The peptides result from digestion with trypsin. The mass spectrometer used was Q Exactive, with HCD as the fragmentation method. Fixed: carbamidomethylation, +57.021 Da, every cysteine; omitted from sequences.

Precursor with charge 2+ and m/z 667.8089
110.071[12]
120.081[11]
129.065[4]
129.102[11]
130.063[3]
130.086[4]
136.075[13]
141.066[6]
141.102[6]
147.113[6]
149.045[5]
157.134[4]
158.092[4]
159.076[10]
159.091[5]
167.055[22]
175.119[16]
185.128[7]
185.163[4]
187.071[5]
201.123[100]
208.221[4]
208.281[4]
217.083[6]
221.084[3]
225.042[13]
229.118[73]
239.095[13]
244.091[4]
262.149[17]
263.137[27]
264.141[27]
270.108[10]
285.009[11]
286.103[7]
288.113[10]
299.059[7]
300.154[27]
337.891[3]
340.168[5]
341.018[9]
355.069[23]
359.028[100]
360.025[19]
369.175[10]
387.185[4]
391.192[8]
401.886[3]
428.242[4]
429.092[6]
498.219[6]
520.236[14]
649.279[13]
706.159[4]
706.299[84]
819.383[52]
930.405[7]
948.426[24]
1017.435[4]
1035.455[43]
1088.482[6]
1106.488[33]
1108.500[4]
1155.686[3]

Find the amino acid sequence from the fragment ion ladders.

Precursor (2+) at m/z 667.8089: neutral mass 1333.603 Da.

y series, read from the C-terminus, beginning at water plus a proton (19.018):
y1 175.119: +156.101 = R
y2 262.149: +87.030 = S
y3 391.192: +129.043 = E
y4 520.236: +129.044 = E
y5 649.279: +129.043 = E
y6 706.299: +57.020 = G
y7 819.383: +113.084 = L/I
y8 948.426: +129.043 = E
y9 1035.455: +87.029 = S
y10 1106.488: +71.033 = A
How far from the last y ion to MH+? 228.12 = perhaps D + L/I, or E + V (order unknown)

We read the b series from the N-terminus, starting from a proton (1.007):
b2 229.118: +228.111 = perhaps D + L/I, or E + V, or M + P (order unknown)
b3 300.154: +71.036 = A
b4 387.185: +87.031 = S

What the steps support is <gap 228.111>ASELGEEESR; they leave the rest open. L stands for leucine or isoleucine, which have the same mass.

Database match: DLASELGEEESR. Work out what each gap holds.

- DL: calculated 228.111, observed 228.111
Whole peptide: calculated 1333.600 Da, measured 1333.603.

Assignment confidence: 99%
Fragment matches:
int AS-H2O: 141.066
int LA-CO: 157.134
y1-NH3+: 158.092
int AS: 159.076
y1+: 175.119
int LA: 185.128
int GE: 187.071
a2+: 201.123
int SE: 217.083
b2+: 229.118
y2+: 262.149
b3+: 300.154
b4-H2O+: 369.175
b4+: 387.185
y3+: 391.192
b5-H2O+: 498.219
y4+: 520.236
y5+: 649.279
y6+: 706.299
y7+: 819.383
y8-H2O+: 930.405
y8+: 948.426
y9-H2O+: 1017.435
y9+: 1035.455
y10-H2O+: 1088.482
y10+: 1106.488